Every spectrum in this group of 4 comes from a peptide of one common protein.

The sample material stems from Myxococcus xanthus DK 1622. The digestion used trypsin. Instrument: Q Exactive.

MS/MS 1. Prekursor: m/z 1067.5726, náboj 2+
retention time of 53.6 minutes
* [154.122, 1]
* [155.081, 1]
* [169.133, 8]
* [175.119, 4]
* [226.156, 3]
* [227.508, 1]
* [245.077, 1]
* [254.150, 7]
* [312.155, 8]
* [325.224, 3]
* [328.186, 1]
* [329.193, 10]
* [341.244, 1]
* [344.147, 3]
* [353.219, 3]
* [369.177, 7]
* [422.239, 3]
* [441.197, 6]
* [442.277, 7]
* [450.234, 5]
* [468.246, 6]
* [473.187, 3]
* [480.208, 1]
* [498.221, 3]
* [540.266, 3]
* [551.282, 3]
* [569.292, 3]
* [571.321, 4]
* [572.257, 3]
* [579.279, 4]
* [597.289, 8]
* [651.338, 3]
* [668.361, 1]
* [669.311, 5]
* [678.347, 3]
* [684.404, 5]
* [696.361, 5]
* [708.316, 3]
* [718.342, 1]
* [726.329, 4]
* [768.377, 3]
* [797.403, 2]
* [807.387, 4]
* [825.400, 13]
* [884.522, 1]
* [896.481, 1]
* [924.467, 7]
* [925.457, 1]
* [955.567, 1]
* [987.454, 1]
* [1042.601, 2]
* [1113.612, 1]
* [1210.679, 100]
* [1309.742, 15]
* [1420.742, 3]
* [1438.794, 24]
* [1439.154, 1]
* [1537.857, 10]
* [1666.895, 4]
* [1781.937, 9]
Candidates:
1) VGPVDEVEVPASATVIELPGR	confident
Peak assignments: 155.081 is int GP, 175.119 is y1, 226.156 is a3, 245.077 is int DE, 254.150 is b3, 312.155 is int PVD, 325.224 is a4, 328.186 is int VEV, 329.193 is y3, 344.147 is int VDE, 353.219 is b4, 369.177 is int GPVD, 441.197 is int PVDE, 442.277 is y4, 450.234 is b5-H2O, 468.246 is b5, 473.187 is int DEVE, 540.266 is int PVDEV, 569.292 is a6, 571.321 is y5, 579.279 is b6-H2O, 597.289 is b6, 668.361 is a7, 669.311 is int PVDEVE, 678.347 is b7-H2O, 684.404 is y6, 696.361 is b7, 797.403 is a8, 807.387 is b8-H2O, 825.400 is b8, 884.522 is y8, 924.467 is b9, 955.567 is y9, 1210.679 is y12, 1309.742 is y13, 1438.794 is y14, 1537.857 is y15, 1666.895 is y16, 1781.937 is y17

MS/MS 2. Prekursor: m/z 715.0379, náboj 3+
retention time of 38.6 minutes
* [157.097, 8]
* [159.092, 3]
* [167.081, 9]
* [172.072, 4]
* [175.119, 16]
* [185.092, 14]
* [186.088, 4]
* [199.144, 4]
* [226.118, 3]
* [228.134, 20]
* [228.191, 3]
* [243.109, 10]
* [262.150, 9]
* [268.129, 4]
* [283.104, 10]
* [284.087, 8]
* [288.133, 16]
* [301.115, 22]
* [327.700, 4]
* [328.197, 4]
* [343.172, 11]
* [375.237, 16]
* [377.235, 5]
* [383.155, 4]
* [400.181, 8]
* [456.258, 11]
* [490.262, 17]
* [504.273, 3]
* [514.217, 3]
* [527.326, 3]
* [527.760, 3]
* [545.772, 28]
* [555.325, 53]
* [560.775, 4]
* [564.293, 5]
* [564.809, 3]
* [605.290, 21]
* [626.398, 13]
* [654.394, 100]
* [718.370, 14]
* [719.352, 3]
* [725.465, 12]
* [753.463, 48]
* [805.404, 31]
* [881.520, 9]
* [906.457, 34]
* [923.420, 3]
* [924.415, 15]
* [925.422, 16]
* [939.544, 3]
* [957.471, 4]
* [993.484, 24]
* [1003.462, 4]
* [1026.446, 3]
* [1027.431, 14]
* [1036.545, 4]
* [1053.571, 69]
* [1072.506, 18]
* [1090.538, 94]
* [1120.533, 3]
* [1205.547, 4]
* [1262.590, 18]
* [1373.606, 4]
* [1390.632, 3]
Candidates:
1) RADLVVVQGDPSTSIDDLSR	confident
Peak assignments: 157.097 is int PS-CO, 167.081 is int PS-H2O, 175.119 is y1, 185.092 is int PS, 186.088 is int QG, 199.144 is int VV, 228.134 is int VQ, 262.150 is y2, 301.115 is int QGD, 327.700 is b6++, 343.172 is b3, 375.237 is y3, 377.235 is b7++, 400.181 is int VQGD, 456.258 is b4, 490.262 is y4, 545.772 is y10++, 555.325 is b5, 605.290 is y5, 626.398 is a6, 654.394 is b6, 718.370 is y6, 725.465 is a7, 753.463 is b7, 805.404 is y7, 881.520 is b8, 906.457 is y8, 993.484 is y9, 1036.545 is b10-NH3, 1053.571 is b10, 1090.538 is y10, 1262.590 is y12, 1373.606 is y13-NH3, 1390.632 is y13

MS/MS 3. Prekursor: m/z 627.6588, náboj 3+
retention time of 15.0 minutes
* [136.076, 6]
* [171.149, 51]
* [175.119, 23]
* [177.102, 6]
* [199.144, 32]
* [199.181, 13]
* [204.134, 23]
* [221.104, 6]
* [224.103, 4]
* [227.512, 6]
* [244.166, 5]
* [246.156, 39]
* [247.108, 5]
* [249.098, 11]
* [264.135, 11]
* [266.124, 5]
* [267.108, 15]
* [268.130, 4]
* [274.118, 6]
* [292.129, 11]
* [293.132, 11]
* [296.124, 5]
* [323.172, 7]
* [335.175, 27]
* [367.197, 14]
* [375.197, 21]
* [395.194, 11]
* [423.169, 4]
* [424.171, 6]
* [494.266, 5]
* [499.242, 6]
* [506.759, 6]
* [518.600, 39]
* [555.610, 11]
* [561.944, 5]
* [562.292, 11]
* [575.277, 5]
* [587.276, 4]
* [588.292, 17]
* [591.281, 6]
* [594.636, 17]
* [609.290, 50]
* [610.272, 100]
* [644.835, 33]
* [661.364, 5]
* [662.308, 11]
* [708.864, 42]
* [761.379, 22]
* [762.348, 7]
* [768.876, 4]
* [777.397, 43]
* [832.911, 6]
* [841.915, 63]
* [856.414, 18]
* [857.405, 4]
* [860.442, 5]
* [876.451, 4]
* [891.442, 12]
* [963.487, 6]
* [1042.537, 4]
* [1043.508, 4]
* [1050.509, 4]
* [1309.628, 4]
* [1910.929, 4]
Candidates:
1) VVEHQLYRPATPDEAR	confident
Peak assignments: 136.076 is Imm-Y, 171.149 is a2, 175.119 is y1, 199.144 is b2, 246.156 is y2, 249.098 is int EH-H2O, 266.124 is int HQ, 267.108 is int EH, 367.197 is int PATP, 375.197 is y3, 506.759 is y9++, 518.600 is y13+++, 587.276 is y5, 588.292 is y10++, 594.636 is y15+++, 644.835 is y11++, 708.864 is y12++, 768.876 is y13-NH3++, 777.397 is y13++, 832.911 is y14-H2O++, 841.915 is y14++, 856.414 is y8, 891.442 is y15++

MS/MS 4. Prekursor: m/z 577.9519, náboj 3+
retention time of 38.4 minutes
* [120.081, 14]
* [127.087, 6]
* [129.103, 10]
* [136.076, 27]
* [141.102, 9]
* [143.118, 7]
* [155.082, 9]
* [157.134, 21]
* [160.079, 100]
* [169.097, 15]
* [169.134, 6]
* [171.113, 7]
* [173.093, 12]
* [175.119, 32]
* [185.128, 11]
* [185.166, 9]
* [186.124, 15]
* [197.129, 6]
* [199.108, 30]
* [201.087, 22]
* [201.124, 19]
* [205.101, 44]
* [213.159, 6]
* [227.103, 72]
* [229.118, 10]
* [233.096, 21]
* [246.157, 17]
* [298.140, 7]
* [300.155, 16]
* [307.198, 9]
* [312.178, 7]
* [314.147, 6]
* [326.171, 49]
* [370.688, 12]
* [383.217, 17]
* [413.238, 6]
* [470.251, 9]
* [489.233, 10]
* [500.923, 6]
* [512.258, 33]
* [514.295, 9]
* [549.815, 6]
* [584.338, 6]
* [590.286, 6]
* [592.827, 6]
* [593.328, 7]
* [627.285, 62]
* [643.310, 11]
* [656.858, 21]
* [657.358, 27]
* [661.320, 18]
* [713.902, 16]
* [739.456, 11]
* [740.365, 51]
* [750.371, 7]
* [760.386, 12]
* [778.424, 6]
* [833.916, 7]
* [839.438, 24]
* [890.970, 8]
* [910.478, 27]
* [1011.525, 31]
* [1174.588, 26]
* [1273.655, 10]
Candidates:
1) MTPEVYTAVIDEAHR	confident
Peak assignments: 136.076 is Imm-Y, 175.119 is y1, 205.101 is a2, 233.096 is b2, 312.178 is y2, 314.147 is y5++, 326.171 is int PEV, 370.688 is y6++, 383.217 is y3, 489.233 is int PEVY, 512.258 is y4, 590.286 is int PEVYT, 627.285 is y5, 661.320 is int PEVYTA, 740.365 is y6, 750.371 is y13++, 839.438 is y7, 910.478 is y8, 1011.525 is y9, 1174.588 is y10, 1273.655 is y11

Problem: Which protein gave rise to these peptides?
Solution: M38 (Beta-aspartyl dipeptidase) family protein (MXAN_2373, Q1D9T0).

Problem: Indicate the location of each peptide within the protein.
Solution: VGPVDEVEVPASATVIELPGR (71-91), VVEHQLYRPATPDEAR (182-197), MTPEVYTAVIDEAHR (226-240), RADLVVVQGDPSTSIDDLSR (427-446).

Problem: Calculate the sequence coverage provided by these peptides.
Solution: Residue count: 72 covered of 467 total (15%).